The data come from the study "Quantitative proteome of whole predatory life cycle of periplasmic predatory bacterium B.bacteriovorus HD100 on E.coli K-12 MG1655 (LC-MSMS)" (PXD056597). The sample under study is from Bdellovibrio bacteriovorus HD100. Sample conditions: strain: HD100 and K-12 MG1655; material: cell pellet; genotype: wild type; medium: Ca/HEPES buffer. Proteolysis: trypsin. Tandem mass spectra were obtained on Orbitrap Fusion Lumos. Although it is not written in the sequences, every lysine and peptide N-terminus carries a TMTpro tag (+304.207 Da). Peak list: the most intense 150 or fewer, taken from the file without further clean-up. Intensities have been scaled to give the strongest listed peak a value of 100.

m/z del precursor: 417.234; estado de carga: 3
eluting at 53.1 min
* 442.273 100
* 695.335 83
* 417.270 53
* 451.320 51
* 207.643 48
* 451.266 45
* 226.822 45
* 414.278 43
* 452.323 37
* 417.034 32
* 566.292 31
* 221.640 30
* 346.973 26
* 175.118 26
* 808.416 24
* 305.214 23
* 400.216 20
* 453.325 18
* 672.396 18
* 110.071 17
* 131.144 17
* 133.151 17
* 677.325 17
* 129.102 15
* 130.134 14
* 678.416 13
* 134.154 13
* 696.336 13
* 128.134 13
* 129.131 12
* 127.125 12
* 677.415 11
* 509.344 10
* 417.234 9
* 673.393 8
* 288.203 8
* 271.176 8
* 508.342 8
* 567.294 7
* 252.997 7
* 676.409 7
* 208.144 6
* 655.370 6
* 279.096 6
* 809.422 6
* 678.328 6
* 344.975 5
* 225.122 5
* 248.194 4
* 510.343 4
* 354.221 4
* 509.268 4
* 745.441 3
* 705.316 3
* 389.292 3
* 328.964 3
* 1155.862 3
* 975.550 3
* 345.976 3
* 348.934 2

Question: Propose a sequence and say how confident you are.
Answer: HIEDYLR [0.99]

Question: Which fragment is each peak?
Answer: imm(H) = 110.071, reporter ion = 127.125, reporter ion = 128.134, reporter ion = 129.131, reporter ion = 130.134, reporter ion = 131.144, reporter ion = 133.151, reporter ion = 134.154, y(1) = 175.118, b(1)(2+) = 221.640, y(2)-NH3 = 271.176, internal DY = 279.096, y(2) = 288.203, whole tag = 305.214, b(4)(2+) = 400.216, a(1) = 414.278, parent(3+) = 417.234, b(1) = 442.273, y(3) = 451.266, y(4) = 566.292, y(4) 13C = 567.294, y(5)-H2O = 677.325, y(5)-H2O 13C = 678.328, y(5) = 695.335, y(5) 13C = 696.336, y(6) = 808.416, y(6) 13C = 809.422

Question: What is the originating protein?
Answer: Putative ABC-type amino acid transport periplasmic protein (Bd2877, Q6MJA4), residues 240 to 246.

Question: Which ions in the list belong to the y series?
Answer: y1, y2, y3, y4, y5 and y6.